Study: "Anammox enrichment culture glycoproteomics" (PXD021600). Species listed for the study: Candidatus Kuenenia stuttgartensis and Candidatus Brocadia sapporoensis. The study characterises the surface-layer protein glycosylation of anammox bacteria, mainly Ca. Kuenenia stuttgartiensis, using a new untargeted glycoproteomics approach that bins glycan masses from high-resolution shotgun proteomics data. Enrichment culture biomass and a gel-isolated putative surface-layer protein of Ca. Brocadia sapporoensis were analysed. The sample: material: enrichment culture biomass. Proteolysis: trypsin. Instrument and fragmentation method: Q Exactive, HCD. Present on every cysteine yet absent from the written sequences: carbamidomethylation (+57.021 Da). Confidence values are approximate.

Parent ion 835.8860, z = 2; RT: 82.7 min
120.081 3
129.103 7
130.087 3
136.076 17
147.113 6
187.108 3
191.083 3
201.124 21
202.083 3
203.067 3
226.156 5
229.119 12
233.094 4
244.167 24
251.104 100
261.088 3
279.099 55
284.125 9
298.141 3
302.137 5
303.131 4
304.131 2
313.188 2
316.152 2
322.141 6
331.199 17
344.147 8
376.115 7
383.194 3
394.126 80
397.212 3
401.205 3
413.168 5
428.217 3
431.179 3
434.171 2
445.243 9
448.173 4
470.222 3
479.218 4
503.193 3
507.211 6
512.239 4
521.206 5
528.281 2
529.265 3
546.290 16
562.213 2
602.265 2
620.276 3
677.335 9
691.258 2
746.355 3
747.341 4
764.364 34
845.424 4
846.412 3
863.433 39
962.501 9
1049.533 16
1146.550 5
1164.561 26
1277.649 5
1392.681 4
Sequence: DYDIDSVVSMTNSPK
How sure: 0.99
Molecular formula: C70H111N17O28S
Theoretical neutral mass: 1669.7505 Da
Mass error: +4.1 ppm
Cleavages seen: 13 of 14
Measured neutral mass: 1669.757 Da
Order not shown by the fragments: D1-Y2
Assignments:
129.103 y1-H2O
130.087 y1-NH3
136.076 immonium Y
147.113 y1
187.108 internal-SV
201.124 internal-DI-CO
202.083 internal-NS
203.067 internal-DS
226.156 y2-H2O
229.119 internal-DI
244.167 y2
251.104 a2
261.088 b2-H2O
279.099 b2
284.125 internal-DSV-H2O
298.141 internal-IDS-H2O
302.137 internal-DSV
303.131 internal-TNS
313.188 y3-H2O
316.152 internal-IDS
331.199 y3
344.147 internal-DID
376.115 b3-H2O
394.126 b3
401.205 internal-DSVV
428.217 y4-NH3
431.179 internal-DIDS
434.171 internal-SMTN
445.243 y4
479.218 a4
507.211 b4
528.281 y5-H2O
529.265 y5-NH3
546.290 y5
677.335 y6
691.258 b6-H2O
746.355 y7-H2O
747.341 y7-NH3
764.364 y7
845.424 y8-H2O
846.412 y8-NH3
863.433 y8
962.501 y9
1049.533 y10
1146.550 y11-H2O
1164.561 y11
1277.649 y12
1392.681 y13